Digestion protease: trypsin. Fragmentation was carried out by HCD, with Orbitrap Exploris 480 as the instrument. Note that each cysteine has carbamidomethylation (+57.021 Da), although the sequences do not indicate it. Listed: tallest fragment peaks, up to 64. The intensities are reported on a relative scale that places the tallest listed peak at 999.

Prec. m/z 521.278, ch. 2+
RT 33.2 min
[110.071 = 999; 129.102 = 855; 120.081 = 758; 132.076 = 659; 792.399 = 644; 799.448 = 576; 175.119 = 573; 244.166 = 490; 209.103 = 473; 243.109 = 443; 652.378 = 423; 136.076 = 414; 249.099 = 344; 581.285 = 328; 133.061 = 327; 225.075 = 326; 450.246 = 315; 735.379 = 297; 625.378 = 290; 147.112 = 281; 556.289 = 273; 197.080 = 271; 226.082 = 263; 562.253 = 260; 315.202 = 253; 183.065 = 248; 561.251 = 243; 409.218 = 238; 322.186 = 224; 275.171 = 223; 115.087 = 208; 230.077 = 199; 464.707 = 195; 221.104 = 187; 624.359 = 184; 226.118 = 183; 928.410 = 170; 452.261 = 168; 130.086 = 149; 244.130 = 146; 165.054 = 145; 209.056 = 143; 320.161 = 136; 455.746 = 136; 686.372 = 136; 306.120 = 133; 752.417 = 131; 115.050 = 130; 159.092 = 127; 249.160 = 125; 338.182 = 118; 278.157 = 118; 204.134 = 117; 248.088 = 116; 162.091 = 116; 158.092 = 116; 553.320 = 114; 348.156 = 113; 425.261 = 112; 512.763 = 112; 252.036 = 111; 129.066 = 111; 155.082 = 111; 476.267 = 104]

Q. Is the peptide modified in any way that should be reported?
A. Nope.

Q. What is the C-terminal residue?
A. K, that is, lysine.

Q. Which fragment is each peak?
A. y1 = 147.112, y2 = 244.166, y3 = 315.202, y4 = 452.261, y6 = 652.378, y7 = 799.448, b2 = 243.109, y1-H2O = 129.102, y1-NH3 = 130.086, y8-NH3++ = 455.746, b2-NH3 = 226.082, precursor-NH3++ = 512.763, int(IHA) = 322.186, int(SIH) = 338.182, int(SIHA) = 409.218, imm H = 110.071, imm F = 120.081

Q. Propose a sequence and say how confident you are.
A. NQFSIHAPK
Estimated confidence: 0.99
Other candidates: none

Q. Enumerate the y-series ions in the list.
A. y1, y2, y3, y4, y6 and y7.

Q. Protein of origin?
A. Jacalin-type lectin domain-containing protein (HID58_043530, A0ABQ8BHS9, Brassica napus), residues 110 to 118; the same sequence is also encoded elsewhere (other genes: 3).

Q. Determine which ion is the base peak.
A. The peak at m/z 110.071 belongs to imm H, i.e. the immonium ion of histidine.

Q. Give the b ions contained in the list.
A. b2.